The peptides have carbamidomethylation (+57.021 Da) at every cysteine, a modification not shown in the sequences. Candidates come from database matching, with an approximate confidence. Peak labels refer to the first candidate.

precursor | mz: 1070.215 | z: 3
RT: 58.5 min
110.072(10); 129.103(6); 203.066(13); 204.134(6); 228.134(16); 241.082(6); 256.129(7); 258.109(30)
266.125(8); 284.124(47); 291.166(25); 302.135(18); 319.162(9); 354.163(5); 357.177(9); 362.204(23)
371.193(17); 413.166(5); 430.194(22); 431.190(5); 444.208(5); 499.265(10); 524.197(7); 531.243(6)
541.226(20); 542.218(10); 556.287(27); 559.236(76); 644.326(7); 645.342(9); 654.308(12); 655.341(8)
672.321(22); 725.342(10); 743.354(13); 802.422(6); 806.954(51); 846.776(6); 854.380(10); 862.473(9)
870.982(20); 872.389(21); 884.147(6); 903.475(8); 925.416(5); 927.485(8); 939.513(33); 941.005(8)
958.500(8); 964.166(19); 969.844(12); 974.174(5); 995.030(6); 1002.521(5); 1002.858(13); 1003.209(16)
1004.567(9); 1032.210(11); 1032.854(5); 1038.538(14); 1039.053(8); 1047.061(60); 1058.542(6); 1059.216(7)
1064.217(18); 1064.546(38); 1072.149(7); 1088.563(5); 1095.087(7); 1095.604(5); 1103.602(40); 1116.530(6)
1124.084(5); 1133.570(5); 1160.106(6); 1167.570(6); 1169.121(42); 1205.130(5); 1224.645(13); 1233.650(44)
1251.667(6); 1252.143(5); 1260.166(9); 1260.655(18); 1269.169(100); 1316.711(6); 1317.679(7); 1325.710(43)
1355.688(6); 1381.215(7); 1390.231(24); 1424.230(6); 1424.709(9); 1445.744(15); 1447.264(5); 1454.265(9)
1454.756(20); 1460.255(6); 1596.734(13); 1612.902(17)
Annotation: 110.072 immonium H; 129.103 y1-H2O; 203.066 b2; 204.134 y2; 228.134 internal VQ; 258.109 internal QE; 266.125 internal QH; 284.124 b3-H2O; 291.166 y3; 302.135 b3; 357.177 internal VQE; 362.204 y4; 371.193 internal QEI; 413.166 b4-NH3; 430.194 b4; 444.208 internal SVQE; 499.265 y5; 531.243 a5; 541.226 b5-H2O; 556.287 y6; 559.236 b5; 644.326 a6; 645.342 y12(2+); 654.308 b6-H2O; 672.321 b6; 725.342 b7-H2O; 743.354 b7; 802.422 y8; 806.954 y15(2+); 854.380 b8-H2O; 862.473 y16-NH3(2+); 870.982 y16(2+); 872.389 b8; 903.475 y9; 939.513 y17(2+); 969.844 y26(3+); 995.030 y18-NH3(2+); 1002.858 y27(3+); 1038.538 b18(2+); 1047.061 y19(2+); 1064.217 precursor-H2O(3+); 1064.546 precursor-NH3(3+); 1095.087 y20-NH3(2+); 1103.602 y20(2+); 1116.530 b10; 1133.570 y11; 1160.106 y21-H2O(2+); 1169.121 y21(2+); 1224.645 y22-H2O(2+); 1233.650 y22(2+); 1260.166 y23-H2O(2+); 1260.655 y23-NH3(2+); 1269.169 y23(2+); 1316.711 y24-H2O(2+); 1325.710 y24(2+); 1355.688 b24(2+); 1381.215 y25-H2O(2+); 1390.231 y25(2+); 1424.230 b25(2+); 1445.744 y26-NH3(2+); 1454.265 y26(2+); 1454.756 y26(2+) iso1; 1596.734 b14; 1612.902 y15
Possible sequences: {"DSVQEIAEMLSQHQPIIRVMTFVGHASGK": 0.99}
Modified residues: none; Formula: C139H226N40O43S2; Matched intensity: 83%; Backbone bonds with an ion: 21 of 28; From protein: Fanconi anemia group M protein (FANCM, Q8IYD8); Residues: 487-515; Species: Homo sapiens; Precursor neutral mass: 3207.623 Da; Residues whose order the peaks leave open: D1-S2, S11-Q12, P15-I17, V19-M20, F22-V23, G28-K29

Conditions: Source organism: Homo sapiens. The digest was prepared with trypsin. The spectra were recorded with HCD fragmentation.